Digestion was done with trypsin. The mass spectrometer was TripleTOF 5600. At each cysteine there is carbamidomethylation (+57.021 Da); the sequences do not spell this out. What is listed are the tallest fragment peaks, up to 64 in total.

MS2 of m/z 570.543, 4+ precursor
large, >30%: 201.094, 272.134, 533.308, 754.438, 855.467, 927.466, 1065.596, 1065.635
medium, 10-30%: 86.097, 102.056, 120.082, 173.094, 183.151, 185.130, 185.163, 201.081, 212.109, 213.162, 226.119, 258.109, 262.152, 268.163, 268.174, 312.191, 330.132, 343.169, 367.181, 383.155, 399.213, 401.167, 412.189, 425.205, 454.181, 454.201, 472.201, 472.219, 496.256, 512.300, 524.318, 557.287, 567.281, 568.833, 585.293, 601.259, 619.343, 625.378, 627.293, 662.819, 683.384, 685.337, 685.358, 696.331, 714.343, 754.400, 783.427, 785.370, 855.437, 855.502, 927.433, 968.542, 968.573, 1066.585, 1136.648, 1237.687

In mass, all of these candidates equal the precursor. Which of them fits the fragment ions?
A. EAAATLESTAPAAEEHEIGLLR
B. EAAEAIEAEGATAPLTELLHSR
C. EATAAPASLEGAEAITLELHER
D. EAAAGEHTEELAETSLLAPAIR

EAAEAIEAEGATAPLTELLHSR, choice B. Match counts for b and y ions: 1 for A, 19 for B, 0 for C and 0 for D.

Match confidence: 99%
Fragment annotation: imm(L/I) at 86.097, a(1) at 102.056, a(2) at 173.094, internal AI at 185.130, internal AEG at 258.109, y(2) at 262.152, internal PLT at 312.191, internal EAE at 330.132, b(4)-H2O at 383.155, y(3) at 399.213, b(4) at 401.167, b(5)-H2O at 454.201, b(5) at 472.201, y(4) at 512.300, y(9)++ at 533.308, b(6)-H2O at 567.281, y(10)++ at 568.833, b(6) at 585.293, y(11)++ at 619.343, y(5) at 625.378, y(13)++ at 683.384, b(7)-H2O at 696.331, b(7) at 714.343, y(15)++ at 783.427, b(8) at 785.370, y(7) at 855.467, y(8) at 968.542, y(9) at 1065.596, y(10) at 1136.648, y(11) at 1237.687